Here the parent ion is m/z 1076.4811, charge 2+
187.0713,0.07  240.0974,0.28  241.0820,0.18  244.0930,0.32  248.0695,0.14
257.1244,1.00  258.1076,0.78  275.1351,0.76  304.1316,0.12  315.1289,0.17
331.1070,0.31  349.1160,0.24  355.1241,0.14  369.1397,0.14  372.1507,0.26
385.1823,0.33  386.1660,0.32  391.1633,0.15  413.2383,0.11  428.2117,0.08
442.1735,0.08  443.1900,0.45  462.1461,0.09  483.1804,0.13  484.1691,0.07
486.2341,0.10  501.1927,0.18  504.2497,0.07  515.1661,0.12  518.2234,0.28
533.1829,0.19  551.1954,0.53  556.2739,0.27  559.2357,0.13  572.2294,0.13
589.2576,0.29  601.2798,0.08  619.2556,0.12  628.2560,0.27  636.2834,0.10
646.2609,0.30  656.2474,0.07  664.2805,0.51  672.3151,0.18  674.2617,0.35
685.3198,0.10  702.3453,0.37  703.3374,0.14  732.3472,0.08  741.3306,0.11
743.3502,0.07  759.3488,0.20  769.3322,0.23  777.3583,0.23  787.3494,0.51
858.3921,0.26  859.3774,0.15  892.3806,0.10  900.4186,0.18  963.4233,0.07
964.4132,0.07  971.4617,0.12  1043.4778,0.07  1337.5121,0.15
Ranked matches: {"C(+57.02)STMAILDAGDSDILADQQQ": "99%"}
Molecular formula: C86H142N24O36S2 | Mass error: +0.8 ppm | Order not shown by the fragments: C1-S2, M4-A5, G10-D13, D17-Q18
Fragment annotation:
187.0713,0.07(DA internal)  240.0974,0.28(?)  241.0820,0.18(?)  244.0930,0.32(DQ internal)  248.0695,0.14(b2)
257.1244,1.00(y2-H2O)  258.1076,0.78(y2-NH3)  275.1351,0.76(y2)  304.1316,0.12(TMA internal)  315.1289,0.17(ADQ internal)
331.1070,0.31(b3-H2O)  349.1160,0.24(b3)  355.1241,0.14(?)  369.1397,0.14(?)  372.1507,0.26(DQQ internal)
385.1823,0.33(y3-H2O)  386.1660,0.32(y3-NH3)  391.1633,0.15(STMA internal)  413.2383,0.11(AILD internal)  428.2117,0.08(LADQ internal)
442.1735,0.08(?)  443.1900,0.45(ADQQ internal)  462.1461,0.09(b4-H2O)  483.1804,0.13(?)  484.1691,0.07(?)
486.2341,0.10(?)  501.1927,0.18(y4-NH3)  504.2497,0.07(?)  515.1661,0.12(?)  518.2234,0.28(y4)
533.1829,0.19(b5-H2O)  551.1954,0.53(b5)  556.2739,0.27(?)  559.2357,0.13(?)  572.2294,0.13(y5-NH3)
589.2576,0.29(y5)  601.2798,0.08(?)  619.2556,0.12(?)  628.2560,0.27(?)  636.2834,0.10(a6)
646.2609,0.30(b6-H2O)  656.2474,0.07(?)  664.2805,0.51(b6)  672.3151,0.18(?)  674.2617,0.35(?)
685.3198,0.10(y6-NH3)  702.3453,0.37(y6)  703.3374,0.14(?)  732.3472,0.08(?)  741.3306,0.11(?)
743.3502,0.07(?)  759.3488,0.20(b7-H2O)  769.3322,0.23(?)  777.3583,0.23(b7)  787.3494,0.51(?)
858.3921,0.26(?)  859.3774,0.15(?)  892.3806,0.10(b8)  900.4186,0.18(?)  963.4233,0.07(b9)
964.4132,0.07(?)  971.4617,0.12(?)  1043.4778,0.07(?)  1337.5121,0.15(b13)

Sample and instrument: Material from Sordaria macrospora was analysed. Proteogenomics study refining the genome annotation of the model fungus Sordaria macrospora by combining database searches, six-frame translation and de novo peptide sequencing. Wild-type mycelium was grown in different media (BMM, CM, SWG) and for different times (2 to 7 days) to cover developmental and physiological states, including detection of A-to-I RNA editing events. Conditions of this sample: strain: R19027 (wild type); genotype: wild type; genome: PRJNA391581; material: mycelium; time: 7 days; medium: BMM liquid medium; method: trypsin digestion, pH 8. The proteins underwent trypsin digestion.